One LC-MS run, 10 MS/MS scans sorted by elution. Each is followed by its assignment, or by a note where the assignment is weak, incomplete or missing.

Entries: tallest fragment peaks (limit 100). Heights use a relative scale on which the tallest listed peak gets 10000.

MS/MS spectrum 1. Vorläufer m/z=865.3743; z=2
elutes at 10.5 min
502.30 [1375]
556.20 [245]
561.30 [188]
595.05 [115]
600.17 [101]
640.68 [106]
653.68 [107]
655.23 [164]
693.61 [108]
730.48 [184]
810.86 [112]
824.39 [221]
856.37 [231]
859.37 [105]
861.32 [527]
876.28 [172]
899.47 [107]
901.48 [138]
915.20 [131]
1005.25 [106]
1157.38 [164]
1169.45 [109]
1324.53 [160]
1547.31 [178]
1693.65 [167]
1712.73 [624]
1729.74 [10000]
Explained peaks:
| m/z | ion |
|---|---|
| 1729.74 | precursor |
| 856.37 | precursor-H2O++ |
| 561.30 | y5 |
| 655.23 | b5 |
| 1324.53 | b12-NH3 |
| 1169.45 | b10 |
Proposed peptides:
* C(+57.02)HNNEC(+57.02)PTGVATQNK [60%]
* other [40%]

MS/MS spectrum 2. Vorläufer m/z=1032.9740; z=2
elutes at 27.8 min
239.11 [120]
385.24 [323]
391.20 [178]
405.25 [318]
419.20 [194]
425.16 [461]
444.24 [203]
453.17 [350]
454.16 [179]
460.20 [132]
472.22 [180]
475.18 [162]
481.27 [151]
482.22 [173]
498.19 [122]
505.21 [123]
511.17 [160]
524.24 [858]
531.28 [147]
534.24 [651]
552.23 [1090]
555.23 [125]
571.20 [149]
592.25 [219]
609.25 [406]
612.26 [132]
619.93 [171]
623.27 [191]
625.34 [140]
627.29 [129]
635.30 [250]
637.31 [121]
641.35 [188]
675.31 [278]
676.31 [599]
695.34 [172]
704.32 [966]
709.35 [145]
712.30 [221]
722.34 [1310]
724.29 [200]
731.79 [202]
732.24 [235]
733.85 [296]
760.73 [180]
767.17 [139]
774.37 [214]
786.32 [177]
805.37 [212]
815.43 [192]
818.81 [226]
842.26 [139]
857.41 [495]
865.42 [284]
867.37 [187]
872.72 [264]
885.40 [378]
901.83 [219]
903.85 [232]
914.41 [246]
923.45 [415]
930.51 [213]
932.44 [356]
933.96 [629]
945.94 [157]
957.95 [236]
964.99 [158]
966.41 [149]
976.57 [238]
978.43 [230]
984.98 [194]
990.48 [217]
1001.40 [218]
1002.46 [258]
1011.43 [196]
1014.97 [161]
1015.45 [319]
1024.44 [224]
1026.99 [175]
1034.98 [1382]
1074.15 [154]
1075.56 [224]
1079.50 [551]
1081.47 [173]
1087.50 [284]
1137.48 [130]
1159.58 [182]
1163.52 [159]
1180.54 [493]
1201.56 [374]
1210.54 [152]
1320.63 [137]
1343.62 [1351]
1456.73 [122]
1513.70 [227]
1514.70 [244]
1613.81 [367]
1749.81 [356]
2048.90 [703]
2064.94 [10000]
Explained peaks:
| m/z | ion |
|---|---|
| 2064.94 | precursor |
| 1343.62 | y12 |
| 722.34 | b7 |
| 552.23 | b5 |
| 704.32 | b7-H2O |
| 534.24 | y5 |
| 1079.50 | y10 |
| 857.41 | a8 |
| 1180.54 | y11 |
| 609.25 | b6 |
| 885.40 | b8 |
| 1087.50 | b10 |
| 635.30 | y6 |
| 1514.70 | y14 M+1 |
| 978.43 | y9 |
| 1513.70 | y14 |
| 1163.52 | y11-NH3 |
| 945.94 | y17++ |
Proposed peptides:
* SSDYVGLYTTNQTTTDNGK [99%]
Protein's organism: Flavobacterium johnsoniae
Probable second peptide in the scan: TVLANSGTAIM(+15.99)GSAVAEGENR (2+, m/z 1032.51): b4 385.24, y6 675.31, b9 815.43, y9 932.44, y13 1320.63

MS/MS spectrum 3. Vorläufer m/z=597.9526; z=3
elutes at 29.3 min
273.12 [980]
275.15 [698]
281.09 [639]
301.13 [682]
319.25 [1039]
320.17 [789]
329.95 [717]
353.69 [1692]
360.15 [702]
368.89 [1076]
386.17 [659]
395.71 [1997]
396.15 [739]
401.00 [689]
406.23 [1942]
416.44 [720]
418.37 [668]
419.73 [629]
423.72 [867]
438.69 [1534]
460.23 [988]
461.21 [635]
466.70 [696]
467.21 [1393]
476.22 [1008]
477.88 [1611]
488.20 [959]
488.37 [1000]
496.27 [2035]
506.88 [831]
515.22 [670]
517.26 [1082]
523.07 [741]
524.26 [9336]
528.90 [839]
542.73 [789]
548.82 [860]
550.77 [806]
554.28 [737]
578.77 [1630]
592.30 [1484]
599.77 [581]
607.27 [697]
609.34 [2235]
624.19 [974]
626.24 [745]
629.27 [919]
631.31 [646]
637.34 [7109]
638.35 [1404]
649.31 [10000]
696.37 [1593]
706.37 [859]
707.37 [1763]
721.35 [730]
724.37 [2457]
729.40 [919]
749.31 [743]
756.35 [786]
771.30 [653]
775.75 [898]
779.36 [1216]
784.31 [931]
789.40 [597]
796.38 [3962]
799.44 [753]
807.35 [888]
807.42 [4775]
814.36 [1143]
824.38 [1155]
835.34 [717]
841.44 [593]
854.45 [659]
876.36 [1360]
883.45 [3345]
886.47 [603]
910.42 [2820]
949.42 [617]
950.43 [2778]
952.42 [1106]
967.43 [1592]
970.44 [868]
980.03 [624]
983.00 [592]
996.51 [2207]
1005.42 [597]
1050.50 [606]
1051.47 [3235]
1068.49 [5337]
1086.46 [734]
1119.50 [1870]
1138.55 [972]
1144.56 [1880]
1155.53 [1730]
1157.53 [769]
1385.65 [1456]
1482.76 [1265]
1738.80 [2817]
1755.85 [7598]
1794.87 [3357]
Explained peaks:
| m/z | ion |
|---|---|
| 649.31 | y6 |
| 524.26 | b4 |
| 637.34 | b5 |
| 1068.49 | y10 |
| 807.42 | b7-H2O |
| 796.38 | y7 |
| 1051.47 | y10-NH3 |
| 910.42 | y8 |
| 950.43 | y9-NH3 |
| 724.37 | b6 |
| 609.34 | a5 |
| 496.27 | a4 |
| 406.23 | y4 |
| 1155.53 | y11 |
| 353.69 | b6-H2O++ |
| 779.36 | y7-NH3 |
| 814.36 | b15-H2O++ |
| 517.26 | y5-H2O |
| 706.37 | b6-H2O |
| 320.17 | b2 |
| 360.15 | internal STGN |
| 631.31 | y6-H2O |
| 949.42 | y9-H2O |
| 1050.50 | y10-H2O |
Proposed peptides:
* RYGFISTGNFNESTAK [90%]
Protein's organism: Flavobacterium johnsoniae

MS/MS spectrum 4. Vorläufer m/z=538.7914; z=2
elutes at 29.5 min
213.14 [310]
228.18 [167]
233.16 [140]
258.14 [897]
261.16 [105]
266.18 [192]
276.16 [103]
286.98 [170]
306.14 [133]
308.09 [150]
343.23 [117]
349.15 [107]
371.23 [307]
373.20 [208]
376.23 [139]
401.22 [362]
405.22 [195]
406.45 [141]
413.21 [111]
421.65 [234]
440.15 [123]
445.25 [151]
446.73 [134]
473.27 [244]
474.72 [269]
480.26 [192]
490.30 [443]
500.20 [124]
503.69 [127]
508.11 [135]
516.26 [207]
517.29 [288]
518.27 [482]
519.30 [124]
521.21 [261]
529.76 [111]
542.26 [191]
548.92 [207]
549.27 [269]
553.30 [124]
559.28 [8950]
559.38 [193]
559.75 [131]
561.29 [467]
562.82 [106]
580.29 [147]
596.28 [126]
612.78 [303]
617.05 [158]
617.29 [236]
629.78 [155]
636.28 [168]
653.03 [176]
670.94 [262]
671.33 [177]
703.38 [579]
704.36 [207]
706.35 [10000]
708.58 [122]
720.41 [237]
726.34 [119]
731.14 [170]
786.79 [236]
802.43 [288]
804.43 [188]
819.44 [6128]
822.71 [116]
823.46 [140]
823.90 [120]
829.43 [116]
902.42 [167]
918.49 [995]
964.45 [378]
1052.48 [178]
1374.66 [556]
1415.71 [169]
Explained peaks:
| m/z | ion |
|---|---|
| 706.35 | y6 |
| 559.28 | y5 |
| 819.44 | y7 |
| 918.49 | y8 |
| 258.14 | b3 |
| 401.22 | y7-H2O++ |
| 371.23 | b4 |
| 542.26 | y5-NH3 |
| 233.16 | internal IF-CO |
| 343.23 | a4 |
| 261.16 | internal IF |
| 276.16 | y2 |
Proposed peptides:
* SAVIFPEGTR [99%]

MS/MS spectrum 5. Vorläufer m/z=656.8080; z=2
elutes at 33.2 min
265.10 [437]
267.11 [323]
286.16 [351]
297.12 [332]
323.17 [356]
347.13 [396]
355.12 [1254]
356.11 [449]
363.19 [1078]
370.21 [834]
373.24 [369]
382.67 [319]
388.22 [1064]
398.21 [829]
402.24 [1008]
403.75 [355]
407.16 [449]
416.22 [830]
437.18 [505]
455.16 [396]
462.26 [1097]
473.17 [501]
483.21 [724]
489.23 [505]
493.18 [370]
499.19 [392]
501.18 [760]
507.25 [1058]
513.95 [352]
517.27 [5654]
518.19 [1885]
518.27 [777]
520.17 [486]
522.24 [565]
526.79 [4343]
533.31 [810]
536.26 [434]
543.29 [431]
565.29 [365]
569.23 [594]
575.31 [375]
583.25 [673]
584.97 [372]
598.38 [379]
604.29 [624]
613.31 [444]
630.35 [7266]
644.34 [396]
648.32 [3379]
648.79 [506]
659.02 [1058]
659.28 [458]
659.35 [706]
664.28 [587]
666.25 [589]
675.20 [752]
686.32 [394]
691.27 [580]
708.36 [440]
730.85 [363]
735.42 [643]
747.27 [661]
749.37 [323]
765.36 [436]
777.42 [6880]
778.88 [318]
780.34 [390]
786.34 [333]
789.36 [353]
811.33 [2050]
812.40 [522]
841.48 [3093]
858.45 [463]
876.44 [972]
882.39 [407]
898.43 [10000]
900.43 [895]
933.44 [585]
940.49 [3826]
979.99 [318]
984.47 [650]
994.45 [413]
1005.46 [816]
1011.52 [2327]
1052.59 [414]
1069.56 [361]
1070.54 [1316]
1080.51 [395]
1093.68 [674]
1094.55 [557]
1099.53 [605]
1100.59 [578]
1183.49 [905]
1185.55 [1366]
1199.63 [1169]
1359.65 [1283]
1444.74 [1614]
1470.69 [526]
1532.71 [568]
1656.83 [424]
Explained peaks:
| m/z | ion |
|---|---|
| 630.35 | y5 |
| 777.42 | y6 |
| 517.27 | y4 |
| 940.49 | y7 |
| 518.19 | b4-H2O |
| 355.12 | b3-H2O |
| 666.25 | b5-NH3 |
| 356.11 | b3-NH3 |
| 407.16 | internal NEY |
Proposed peptides:
* ENEYFIDVQR [90%]
Protein's organism: Flavobacterium johnsoniae

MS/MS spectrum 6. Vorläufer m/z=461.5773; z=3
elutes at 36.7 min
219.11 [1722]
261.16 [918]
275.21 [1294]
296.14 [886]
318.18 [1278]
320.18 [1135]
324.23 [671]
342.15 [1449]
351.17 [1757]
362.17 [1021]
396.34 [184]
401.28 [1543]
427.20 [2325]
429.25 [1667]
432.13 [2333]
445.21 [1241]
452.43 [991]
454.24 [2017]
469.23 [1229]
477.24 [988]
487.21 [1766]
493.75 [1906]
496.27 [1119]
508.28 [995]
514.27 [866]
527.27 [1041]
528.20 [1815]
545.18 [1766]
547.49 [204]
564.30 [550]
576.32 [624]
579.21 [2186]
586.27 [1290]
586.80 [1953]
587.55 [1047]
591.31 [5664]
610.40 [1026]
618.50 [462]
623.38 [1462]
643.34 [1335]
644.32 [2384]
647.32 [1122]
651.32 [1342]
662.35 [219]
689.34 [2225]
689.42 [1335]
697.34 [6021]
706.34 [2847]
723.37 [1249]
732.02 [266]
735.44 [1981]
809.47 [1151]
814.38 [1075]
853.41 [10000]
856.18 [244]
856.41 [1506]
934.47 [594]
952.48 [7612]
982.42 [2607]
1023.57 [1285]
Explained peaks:
| m/z | ion |
|---|---|
| 853.41 | y7 |
| 952.48 | y8 |
| 591.31 | y5 |
| 706.34 | y6 |
| 427.20 | y7++ |
| 275.21 | y2 |
| 318.18 | internal VFA |
| 362.17 | internal VFD |
| 934.47 | y8-H2O |
Proposed peptides:
* IVFAVFDNSDKK [90%]
Protein's organism: Flavobacterium johnsoniae

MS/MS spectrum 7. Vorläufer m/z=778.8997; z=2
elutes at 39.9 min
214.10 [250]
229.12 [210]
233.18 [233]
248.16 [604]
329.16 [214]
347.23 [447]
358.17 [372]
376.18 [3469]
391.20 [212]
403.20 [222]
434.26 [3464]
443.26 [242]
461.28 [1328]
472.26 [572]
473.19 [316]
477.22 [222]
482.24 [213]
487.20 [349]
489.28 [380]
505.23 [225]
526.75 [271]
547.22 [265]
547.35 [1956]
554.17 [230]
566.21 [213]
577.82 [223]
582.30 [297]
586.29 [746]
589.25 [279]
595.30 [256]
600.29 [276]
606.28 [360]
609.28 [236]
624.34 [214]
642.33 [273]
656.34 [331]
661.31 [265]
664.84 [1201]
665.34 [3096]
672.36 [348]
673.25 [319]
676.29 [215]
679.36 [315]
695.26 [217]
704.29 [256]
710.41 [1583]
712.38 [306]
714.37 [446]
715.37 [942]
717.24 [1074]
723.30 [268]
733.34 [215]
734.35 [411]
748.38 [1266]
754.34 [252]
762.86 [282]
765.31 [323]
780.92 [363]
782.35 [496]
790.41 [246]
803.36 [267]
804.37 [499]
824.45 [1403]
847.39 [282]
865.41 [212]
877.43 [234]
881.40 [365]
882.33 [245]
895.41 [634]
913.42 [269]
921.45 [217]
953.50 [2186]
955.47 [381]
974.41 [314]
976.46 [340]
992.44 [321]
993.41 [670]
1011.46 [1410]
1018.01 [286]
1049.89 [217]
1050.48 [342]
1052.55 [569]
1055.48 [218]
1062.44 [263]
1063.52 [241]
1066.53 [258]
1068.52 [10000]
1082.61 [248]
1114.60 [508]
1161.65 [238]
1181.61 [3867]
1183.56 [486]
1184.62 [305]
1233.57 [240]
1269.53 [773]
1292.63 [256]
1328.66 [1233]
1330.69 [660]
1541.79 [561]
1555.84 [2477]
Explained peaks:
| m/z | ion |
|---|---|
| 1068.52 | y9 |
| 1181.61 | y10 |
| 376.18 | b3 |
| 434.26 | y4 |
| 953.50 | y8 |
| 547.35 | y5 |
| 710.41 | y6 |
| 824.45 | y7 |
| 461.28 | a4 |
| 1328.66 | y11 |
| 664.84 | y11++ |
| 586.29 | b5-H2O |
| 993.41 | b8-NH3 |
| 248.16 | y2 |
| 347.23 | y3 |
| 714.37 | y12++ |
| 489.28 | b4 |
| 358.17 | b3-H2O |
| 656.34 | y11-NH3++ |
| 992.44 | b8-H2O |
| 582.30 | y10-H2O++ |
| 847.39 | b7 |
| 1292.63 | b11-NH3 |
| 505.23 | internal FIDE |
| 733.34 | b6 |
| 391.20 | internal NYI |
| 229.12 | b2 |
Proposed peptides:
* EVFIDENYISVTK [99%]

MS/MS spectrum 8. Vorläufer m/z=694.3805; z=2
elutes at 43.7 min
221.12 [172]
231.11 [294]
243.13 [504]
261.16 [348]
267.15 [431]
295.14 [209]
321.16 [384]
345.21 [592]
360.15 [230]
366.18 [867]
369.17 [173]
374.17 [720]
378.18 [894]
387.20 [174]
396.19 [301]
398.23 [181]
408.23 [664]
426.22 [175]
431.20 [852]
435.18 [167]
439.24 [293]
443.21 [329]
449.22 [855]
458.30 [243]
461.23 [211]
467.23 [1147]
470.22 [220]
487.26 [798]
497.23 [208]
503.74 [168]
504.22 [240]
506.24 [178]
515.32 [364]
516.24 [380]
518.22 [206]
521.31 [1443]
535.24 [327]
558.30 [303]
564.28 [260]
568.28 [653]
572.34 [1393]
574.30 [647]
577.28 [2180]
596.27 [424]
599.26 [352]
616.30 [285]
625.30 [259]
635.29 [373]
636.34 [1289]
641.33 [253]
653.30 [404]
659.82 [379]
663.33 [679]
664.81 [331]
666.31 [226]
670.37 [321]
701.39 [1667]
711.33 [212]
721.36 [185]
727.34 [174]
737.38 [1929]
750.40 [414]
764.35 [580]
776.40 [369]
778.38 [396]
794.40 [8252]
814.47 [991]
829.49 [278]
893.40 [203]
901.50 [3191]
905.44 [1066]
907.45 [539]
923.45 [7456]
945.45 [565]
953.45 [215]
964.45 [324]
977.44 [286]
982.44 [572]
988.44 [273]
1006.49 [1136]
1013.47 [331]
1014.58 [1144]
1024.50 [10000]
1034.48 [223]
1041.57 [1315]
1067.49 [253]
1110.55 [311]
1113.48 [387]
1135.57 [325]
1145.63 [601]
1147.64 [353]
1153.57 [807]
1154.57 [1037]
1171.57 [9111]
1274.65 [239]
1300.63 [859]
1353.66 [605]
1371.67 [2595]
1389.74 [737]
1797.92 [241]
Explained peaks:
| m/z | ion |
|---|---|
| 901.50 | y9 |
| 701.39 | y7 |
| 572.34 | y6 |
| 1014.58 | y10 |
| 814.47 | y8 |
| 487.26 | b4 |
| 374.17 | b3 |
| 574.30 | b5 |
| 1145.63 | y11 |
| 345.21 | y3 |
| 515.32 | y5 |
| 458.30 | y4 |
| 1274.65 | y12 |
Proposed peptides:
* LEMLSLEGGLPTK [90%]
Protein's organism: Flavobacterium johnsoniae
Probable second peptide in the scan: AFFTEGTDLFNK (2+, m/z 695.34): b3 366.18, y3 408.23, b4 467.23, y4 521.31, b5 596.27, y5 636.34, y6 737.38, y7 794.40, y8 923.45, y9 1024.50, y10 1171.57

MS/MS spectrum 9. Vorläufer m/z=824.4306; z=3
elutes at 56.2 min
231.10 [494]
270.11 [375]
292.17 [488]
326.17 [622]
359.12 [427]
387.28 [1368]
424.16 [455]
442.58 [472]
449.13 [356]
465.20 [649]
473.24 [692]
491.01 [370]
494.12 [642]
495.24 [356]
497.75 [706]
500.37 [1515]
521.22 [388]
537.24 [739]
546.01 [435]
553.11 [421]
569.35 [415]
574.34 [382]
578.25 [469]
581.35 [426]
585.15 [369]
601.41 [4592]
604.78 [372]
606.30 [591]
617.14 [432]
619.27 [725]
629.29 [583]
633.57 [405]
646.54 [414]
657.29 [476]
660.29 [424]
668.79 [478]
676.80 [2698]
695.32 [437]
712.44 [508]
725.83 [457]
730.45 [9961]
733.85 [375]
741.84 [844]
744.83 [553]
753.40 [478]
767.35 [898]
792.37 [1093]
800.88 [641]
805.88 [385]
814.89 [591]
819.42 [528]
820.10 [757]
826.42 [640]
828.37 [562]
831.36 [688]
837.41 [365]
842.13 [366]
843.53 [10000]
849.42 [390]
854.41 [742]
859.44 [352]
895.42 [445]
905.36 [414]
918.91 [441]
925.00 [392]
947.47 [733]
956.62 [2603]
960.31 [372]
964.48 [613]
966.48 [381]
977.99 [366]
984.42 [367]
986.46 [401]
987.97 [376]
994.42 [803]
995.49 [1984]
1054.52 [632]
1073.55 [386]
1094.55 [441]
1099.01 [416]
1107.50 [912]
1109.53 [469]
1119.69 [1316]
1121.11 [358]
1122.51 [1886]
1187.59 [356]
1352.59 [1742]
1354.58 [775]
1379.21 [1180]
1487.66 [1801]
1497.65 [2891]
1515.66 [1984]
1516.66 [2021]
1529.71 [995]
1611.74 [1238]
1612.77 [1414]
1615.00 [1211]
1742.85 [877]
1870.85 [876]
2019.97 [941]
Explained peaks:
| m/z | ion |
|---|---|
| 843.53 | y7 |
| 730.45 | y6 |
| 601.41 | y5 |
| 1497.65 | b12-H2O |
| 676.80 | b11++ |
| 956.62 | y8 |
| 1516.66 | b12 M+1 |
| 1515.66 | b12 |
| 1352.59 | b11 |
| 387.28 | y3 |
| 1119.69 | y9 |
| 1611.74 | b13-NH3 |
| 1870.85 | b15 |
| 497.75 | b8++ |
| 473.24 | internal PFEV |
| 712.44 | y6-H2O |
| 231.10 | b2 |
| 895.42 | b7 |
| 986.46 | b16++ |
| 521.22 | internal EDYL |
| 805.88 | b13-H2O++ |
| 1121.11 | y18++ |
Proposed peptides:
* TEYKPFEVNEDYLIETILVR [99%]
Protein's organism: Flavobacterium johnsoniae

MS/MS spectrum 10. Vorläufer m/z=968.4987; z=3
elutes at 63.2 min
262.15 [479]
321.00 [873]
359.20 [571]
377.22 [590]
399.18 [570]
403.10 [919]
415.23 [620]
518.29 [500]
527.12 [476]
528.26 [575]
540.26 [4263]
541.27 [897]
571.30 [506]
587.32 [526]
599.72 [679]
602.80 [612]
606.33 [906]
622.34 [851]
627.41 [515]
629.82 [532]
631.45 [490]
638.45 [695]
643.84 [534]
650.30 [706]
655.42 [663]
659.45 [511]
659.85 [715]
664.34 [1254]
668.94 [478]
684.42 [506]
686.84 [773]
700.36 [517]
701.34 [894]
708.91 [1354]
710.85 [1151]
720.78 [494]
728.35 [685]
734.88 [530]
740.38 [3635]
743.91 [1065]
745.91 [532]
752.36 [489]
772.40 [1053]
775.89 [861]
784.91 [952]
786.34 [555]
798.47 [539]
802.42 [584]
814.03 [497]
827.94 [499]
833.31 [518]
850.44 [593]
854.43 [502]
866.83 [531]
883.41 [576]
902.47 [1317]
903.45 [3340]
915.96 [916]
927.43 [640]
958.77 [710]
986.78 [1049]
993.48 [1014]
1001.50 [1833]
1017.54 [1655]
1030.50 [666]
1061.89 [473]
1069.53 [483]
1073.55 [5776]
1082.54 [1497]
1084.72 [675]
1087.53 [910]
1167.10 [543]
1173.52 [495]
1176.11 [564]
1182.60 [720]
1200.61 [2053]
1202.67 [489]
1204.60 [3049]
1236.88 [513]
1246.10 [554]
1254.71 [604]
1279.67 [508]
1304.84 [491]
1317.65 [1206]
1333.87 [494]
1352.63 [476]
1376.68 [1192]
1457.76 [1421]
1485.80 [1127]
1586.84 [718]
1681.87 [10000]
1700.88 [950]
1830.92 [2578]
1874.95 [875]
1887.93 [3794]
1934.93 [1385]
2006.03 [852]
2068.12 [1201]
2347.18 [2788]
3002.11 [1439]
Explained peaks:
| m/z | ion |
|---|---|
| 1681.87 | b17-H2O |
| 1073.55 | y9 |
| 540.26 | y4 |
| 1887.93 | b19 |
| 740.38 | y6 |
| 903.45 | y7 |
| 1204.60 | y10 |
| 2347.18 | b23-NH3 |
| 1830.92 | b18 |
| 1200.61 | b12 |
| 993.48 | y18-NH3++ |
| 1087.53 | b11 |
| 701.34 | b7 |
| 1182.60 | b12-H2O |
| 1030.50 | b10 |
| 415.23 | b4 |
| 602.80 | y10++ |
| 1069.53 | b11-H2O |
Proposed peptides:
* ELTAGTQSIEGLGDITIMGLYTVYETK [90%]

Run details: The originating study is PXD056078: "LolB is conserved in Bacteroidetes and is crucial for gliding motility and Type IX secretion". Source species: Flavobacterium johnsoniae. Digest: trypsin. Instrument = timsTOF Pro.